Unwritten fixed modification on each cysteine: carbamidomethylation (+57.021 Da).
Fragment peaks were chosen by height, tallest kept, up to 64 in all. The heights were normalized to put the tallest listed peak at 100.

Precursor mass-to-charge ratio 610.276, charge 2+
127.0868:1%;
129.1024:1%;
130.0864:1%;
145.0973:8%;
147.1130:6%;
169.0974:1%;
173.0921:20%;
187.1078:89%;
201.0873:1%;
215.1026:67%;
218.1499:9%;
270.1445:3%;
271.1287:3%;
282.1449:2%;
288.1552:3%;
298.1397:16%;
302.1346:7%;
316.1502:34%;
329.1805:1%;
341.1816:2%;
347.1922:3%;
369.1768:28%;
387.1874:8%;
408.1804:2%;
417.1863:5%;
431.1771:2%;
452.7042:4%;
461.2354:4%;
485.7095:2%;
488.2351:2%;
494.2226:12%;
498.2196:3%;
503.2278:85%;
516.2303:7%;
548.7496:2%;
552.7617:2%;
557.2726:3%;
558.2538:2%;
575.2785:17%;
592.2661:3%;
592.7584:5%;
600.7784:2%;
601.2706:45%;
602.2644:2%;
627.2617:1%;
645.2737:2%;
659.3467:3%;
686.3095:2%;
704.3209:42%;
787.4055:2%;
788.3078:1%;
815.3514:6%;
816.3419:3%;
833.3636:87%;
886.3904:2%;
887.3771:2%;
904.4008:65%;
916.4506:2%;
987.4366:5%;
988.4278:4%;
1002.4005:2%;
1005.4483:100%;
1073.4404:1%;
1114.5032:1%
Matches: {"DVTAEENNEAK": "99%"}
Elemental formula: C48H78N14O23
Calculated mass: 1218.5364 Da
Observed mass: 1218.537 Da
Stretches of unproven order: none
Explained peaks:
129.1024 → y1-H2O+
130.0864 → y1-NH3+
145.0973 → int TA-CO
147.1130 → y1+
173.0921 → int TA
187.1078 → a2+
201.0873 → int AE
215.1026 → b2+
218.1499 → y2+
288.1552 → a3+
298.1397 → b3-H2O+
302.1346 → int TAE
316.1502 → b3+
329.1805 → y3-H2O+
347.1922 → y3+
369.1768 → b4-H2O+
387.1874 → b4+
408.1804 → y7-H2O++
417.1863 → y7++
431.1771 → int TAEE
452.7042 → y8++
461.2354 → y4+
488.2351 → a5+
494.2226 → y9-H2O++
498.2196 → b5-H2O+
503.2278 → y9++
516.2303 → b5+
552.7617 → y10++
557.2726 → y5-H2O+
558.2538 → y5-NH3+
575.2785 → y5+
601.2706 → prec-H2O++
627.2617 → b6-H2O+
645.2737 → b6+
686.3095 → y6-H2O+
704.3209 → y6+
815.3514 → y7-H2O+
816.3419 → y7-NH3+
833.3636 → y7+
886.3904 → y8-H2O+
887.3771 → y8-NH3+
904.4008 → y8+
987.4366 → y9-H2O+
988.4278 → y9-NH3+
1002.4005 → b9+
1005.4483 → y9+
1073.4404 → b10+

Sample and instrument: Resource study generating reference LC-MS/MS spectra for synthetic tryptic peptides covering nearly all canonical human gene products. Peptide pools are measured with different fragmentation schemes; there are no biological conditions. The sample: run type: standard. The experiment used HCD for fragmentation. The sample consists of synthetic peptides.